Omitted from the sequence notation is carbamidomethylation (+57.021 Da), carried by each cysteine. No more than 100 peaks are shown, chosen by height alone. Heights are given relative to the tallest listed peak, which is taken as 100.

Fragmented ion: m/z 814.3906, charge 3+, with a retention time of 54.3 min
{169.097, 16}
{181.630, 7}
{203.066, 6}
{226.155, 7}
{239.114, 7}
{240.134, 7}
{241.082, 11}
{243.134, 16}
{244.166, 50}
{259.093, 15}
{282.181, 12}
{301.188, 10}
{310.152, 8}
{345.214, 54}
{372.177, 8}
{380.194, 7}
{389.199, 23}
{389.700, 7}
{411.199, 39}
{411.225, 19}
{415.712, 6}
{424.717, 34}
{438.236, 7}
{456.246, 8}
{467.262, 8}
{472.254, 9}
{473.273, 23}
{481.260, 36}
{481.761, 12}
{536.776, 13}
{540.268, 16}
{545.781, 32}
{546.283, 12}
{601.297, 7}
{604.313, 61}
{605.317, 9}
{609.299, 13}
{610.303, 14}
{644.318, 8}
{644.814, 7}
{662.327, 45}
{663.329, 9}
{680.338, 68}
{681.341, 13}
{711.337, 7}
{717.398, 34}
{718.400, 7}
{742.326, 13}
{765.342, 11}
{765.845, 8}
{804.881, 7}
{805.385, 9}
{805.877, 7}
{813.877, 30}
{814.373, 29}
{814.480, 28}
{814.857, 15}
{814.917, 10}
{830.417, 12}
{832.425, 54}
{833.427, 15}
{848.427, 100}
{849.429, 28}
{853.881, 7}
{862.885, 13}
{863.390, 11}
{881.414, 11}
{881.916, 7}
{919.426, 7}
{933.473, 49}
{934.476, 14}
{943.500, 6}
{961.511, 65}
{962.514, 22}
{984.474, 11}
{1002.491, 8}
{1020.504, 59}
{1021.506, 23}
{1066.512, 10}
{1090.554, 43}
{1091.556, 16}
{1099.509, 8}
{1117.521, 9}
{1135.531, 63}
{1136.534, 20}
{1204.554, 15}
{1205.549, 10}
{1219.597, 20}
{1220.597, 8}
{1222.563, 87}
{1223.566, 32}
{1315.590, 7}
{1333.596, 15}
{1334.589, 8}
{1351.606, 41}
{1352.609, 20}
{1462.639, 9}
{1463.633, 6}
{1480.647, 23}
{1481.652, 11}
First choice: ATHTPTAPALEESDSTDIMQTPK (prob. 0.99)
Modifications: none
Calculated monoisotopic mass: 2440.1428 Da
Intensity explained: 89%
Cleavages seen: 18 of 22
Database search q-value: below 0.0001
Measured neutral mass: 2440.150 Da
Order not shown by the fragments: A1-H3, P5-T6, P22-K23
Assigned peaks:
mz,ion
169.097,AP internal
203.066,SD internal
226.155,y2-H2O
239.114,TH internal
240.134,APA internal
241.082,EE-H2O internal
243.134,LE internal
244.166,y2
259.093,EE internal
282.181,PAL internal
310.152,b3
345.214,y3
372.177,LEE internal
380.194,b8-H2O++
389.199,b8++
389.700,b8++ isotope
411.199,b4
411.225,PALE internal
415.712,b9-H2O++
424.717,b9++
438.236,PTAPA internal
456.246,y4-NH3
472.254,b10-H2O++
473.273,y4
481.260,b10++
481.761,b10++ isotope
536.776,b11-H2O++
540.268,PALEE internal
545.781,b11++
546.283,b11++ isotope
601.297,b12-H2O++
604.313,y5
605.317,y5 isotope
609.299,b6
610.303,b12++
662.327,b7-H2O
663.329,b7-H2O isotope
680.338,b7
681.341,b7 isotope
711.337,b14++
717.398,y6
718.400,y6 isotope
830.417,b9-H2O
832.425,y7
833.427,y7 isotope
848.427,b9
849.429,b9 isotope
853.881,b17-H2O++
862.885,b17++
863.390,b17++ isotope
881.414,y16++
881.916,y16++ isotope
919.426,b18++
933.473,y8
934.476,y8 isotope
943.500,b10-H2O
961.511,b10
962.514,b10 isotope
1002.491,y9-H2O
1020.504,y9
1021.506,y9 isotope
1066.512,y20++
1090.554,b11
1091.556,b11 isotope
1099.509,b21++
1117.521,y10-H2O
1135.531,y10
1136.534,y10 isotope
1204.554,y11-H2O
1205.549,y11-H2O isotope
1219.597,b12
1220.597,b12 isotope
1222.563,y11
1223.566,y11 isotope
1333.596,y12-H2O
1334.589,y12-H2O isotope
1351.606,y12
1352.609,y12 isotope
1462.639,y13-H2O
1463.633,y13-H2O isotope
1480.647,y13
1481.652,y13 isotope

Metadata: Derived from Cricetulus griseus. Recorded for this sample: strain: CHO-K1GS (non-antibody producing); material: cell pellet; medium: CD FortiCHO with 4 mM L-glutamine; treatment: cycloheximide before harvest; dose: 100 µg/ml for 5 min; time: 96 h (exponential phase). Proteolysis was carried out with trypsin. Measured on Orbitrap Eclipse (HCD).